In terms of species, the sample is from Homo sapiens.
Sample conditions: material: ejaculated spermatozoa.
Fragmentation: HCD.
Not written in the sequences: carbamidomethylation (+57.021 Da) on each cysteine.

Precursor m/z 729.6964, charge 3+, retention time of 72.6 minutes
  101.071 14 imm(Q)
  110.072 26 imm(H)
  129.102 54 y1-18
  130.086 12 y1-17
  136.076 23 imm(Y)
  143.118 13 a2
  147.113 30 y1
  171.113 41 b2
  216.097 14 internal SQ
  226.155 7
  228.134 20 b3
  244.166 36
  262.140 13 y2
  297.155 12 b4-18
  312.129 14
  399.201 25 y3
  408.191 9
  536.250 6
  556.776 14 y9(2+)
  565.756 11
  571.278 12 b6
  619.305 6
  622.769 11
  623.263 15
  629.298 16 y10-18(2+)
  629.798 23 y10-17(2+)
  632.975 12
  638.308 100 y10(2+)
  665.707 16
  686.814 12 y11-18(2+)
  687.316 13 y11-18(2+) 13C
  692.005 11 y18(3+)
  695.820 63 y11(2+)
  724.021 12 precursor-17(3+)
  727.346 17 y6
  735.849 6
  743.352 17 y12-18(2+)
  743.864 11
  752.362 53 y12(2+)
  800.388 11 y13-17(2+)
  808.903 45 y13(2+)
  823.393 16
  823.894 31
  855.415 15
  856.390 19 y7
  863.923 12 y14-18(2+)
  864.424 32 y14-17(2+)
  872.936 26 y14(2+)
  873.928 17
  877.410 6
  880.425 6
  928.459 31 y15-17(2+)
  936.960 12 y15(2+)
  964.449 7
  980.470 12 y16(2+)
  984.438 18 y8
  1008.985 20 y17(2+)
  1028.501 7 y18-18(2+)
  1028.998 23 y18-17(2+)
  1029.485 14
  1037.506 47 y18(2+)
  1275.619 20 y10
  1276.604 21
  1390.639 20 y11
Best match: LGGSQQLLN[Deamidated]YKQEGRDHDK
Est. probability: 0.99
Other contenders: none found
Monoisotopic mass: 2186.0716 Da | Bond coverage: 16 of 18 | Source protein: Semenogelin-2 (SEMG2, Q02383) | Precursor neutral mass: 2186.067 Da | Order not fixed by the main ion series: G14-D16